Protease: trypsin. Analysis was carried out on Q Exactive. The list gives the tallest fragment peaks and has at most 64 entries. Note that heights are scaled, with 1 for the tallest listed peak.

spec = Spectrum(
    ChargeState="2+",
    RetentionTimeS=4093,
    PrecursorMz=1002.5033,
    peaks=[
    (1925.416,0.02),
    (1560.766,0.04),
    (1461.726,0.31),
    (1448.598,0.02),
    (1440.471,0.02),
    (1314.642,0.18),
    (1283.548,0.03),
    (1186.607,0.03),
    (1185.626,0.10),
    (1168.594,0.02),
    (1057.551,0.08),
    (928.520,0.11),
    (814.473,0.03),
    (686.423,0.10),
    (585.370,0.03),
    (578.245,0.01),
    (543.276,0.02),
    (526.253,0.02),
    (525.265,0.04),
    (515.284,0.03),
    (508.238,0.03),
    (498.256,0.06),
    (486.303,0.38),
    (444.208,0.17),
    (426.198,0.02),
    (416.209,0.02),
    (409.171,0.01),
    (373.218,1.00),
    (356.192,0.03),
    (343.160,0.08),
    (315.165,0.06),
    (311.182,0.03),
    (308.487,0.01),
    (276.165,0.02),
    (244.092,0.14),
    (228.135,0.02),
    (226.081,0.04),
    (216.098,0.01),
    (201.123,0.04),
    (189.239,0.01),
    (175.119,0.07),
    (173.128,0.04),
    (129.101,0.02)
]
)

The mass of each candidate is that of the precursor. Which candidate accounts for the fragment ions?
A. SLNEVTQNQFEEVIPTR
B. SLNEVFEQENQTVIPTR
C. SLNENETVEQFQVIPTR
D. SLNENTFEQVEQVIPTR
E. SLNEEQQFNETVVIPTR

B, which is SLNEVFEQENQTVIPTR. Matched b and y ions stand at 10 for A, 15 for B, 8 for C, 8 for D and 8 for E.

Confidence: high, 99%
Marked peaks: 173.128 = a2; 175.119 = y1; 201.123 = b2; 216.098 = internal-NE-CO; 226.081 = internal-NE-H2O; 228.135 = internal-LN; 244.092 = internal-NE; 276.165 = y2; 315.165 = b3; 343.160 = internal-NEV; 356.192 = y3-NH3; 373.218 = y3; 426.198 = b4-H2O; 444.208 = b4; 486.303 = y4; 515.284 = a5; 525.265 = b5-H2O; 526.253 = b5-NH3; 543.276 = b5; 585.370 = y5; 686.423 = y6; 814.473 = y7; 928.520 = y8; 1057.551 = y9; 1168.594 = y10-NH3; 1185.626 = y10; 1461.726 = y12